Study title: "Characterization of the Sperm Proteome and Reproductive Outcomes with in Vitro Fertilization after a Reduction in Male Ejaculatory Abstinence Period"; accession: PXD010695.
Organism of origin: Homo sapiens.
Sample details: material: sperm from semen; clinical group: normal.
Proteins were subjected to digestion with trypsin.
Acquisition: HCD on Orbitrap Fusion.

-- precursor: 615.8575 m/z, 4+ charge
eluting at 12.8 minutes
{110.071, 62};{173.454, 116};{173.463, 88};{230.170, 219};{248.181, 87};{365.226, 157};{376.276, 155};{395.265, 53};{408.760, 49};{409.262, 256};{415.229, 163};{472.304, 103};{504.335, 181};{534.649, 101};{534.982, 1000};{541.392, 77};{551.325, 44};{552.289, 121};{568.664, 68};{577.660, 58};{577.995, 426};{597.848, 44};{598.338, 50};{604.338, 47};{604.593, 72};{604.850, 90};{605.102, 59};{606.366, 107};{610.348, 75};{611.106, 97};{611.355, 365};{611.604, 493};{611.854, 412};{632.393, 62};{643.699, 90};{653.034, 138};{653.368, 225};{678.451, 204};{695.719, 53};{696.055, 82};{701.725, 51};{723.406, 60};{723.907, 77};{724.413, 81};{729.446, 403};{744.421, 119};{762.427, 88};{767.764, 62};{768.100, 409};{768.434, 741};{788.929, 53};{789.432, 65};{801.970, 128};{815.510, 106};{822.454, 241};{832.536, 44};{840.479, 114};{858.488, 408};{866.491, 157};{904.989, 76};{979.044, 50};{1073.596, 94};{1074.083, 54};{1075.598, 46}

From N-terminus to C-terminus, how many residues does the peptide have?
It contains 13 residues.

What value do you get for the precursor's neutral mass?
The calculation (m/z − 1.00728) × 4 returns 2459.401 Da.

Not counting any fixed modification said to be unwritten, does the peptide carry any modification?
Yes. What should be reported: a TMT 6/10/11-plex tag on the N-terminus, a TMT 6/10/11-plex tag on K2, a TMT 6/10/11-plex tag on K6 and a TMT 6/10/11-plex tag on K13.

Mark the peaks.
* 376.28 = y1
* 504.34 = y2
* 632.39 = y3
* 729.45 = y4
* 365.23 = y4++
* 858.49 = y5
* 822.45 = y10++
* 409.26 = b3++
* 801.97 = b8++
* 534.98 = b8+++
* 866.49 = b9++
* 578.00 = b9+++
* 610.35 = b10+++
* 979.04 = b11++
* 653.03 = b11+++
* 695.72 = b12+++
* 840.48 = y5-H2O
* 611.36 = precursor-H2O++++
* 611.60 = precursor-NH3++++
* 230.17 = tag ion
* 611.85 = precursor-NH3++++ iso1
* 653.37 = b11+++ iso1
* 696.06 = b12+++ iso1

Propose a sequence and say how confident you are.
[+229.1629]-TK[+229.1629]EPSK[+229.1629]EDEPQQK[+229.1629]
Estimated probability: 0.99

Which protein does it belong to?
IQ domain-containing protein F1 (IQCF1, Q8N6M8), residues 9 to 21.

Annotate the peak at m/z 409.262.
The peak at m/z 409.262 belongs to b3++, i.e. the first 3 residues (TKE), charge 2+.

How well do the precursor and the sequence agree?
The calculated m/z comes out at 615.8583, for an error of -1.4 ppm.

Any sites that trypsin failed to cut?
2 (after K2 and K6).